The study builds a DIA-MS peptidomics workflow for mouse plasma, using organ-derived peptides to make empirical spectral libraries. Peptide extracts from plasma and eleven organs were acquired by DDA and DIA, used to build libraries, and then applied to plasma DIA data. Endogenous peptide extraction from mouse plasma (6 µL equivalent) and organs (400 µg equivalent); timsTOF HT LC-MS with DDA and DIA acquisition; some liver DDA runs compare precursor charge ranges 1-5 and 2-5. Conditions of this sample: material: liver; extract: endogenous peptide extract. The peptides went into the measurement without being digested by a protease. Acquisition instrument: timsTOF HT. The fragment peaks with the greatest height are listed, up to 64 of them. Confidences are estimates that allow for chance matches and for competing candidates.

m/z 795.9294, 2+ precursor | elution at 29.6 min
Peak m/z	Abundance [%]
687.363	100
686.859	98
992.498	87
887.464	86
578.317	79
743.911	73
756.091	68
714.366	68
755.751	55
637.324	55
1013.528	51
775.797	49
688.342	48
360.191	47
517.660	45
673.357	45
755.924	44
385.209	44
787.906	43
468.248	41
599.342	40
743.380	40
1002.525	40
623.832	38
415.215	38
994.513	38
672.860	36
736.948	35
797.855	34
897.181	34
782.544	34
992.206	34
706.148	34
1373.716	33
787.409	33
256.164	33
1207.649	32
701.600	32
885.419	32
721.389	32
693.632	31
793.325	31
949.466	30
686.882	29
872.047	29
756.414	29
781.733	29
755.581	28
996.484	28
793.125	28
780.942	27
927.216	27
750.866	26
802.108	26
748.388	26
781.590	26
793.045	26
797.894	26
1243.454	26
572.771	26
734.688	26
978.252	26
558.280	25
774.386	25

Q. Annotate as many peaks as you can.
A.
ion	m/z
b3	256.16
int. PYV	360.19
b4	385.21
int. ALET	415.22
b5-H2O	468.25
y5	578.32
b6	599.34
b12++	637.32
b13++	686.86
b13++ isotope	687.36
b7	714.37
parent-NH3++	787.41
parent-NH3++ isotope	787.91
b9	885.42
y9	992.50
b10-NH3	996.48
b10	1013.53

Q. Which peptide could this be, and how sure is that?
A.
1. AALETLDNGKPYVIS 99%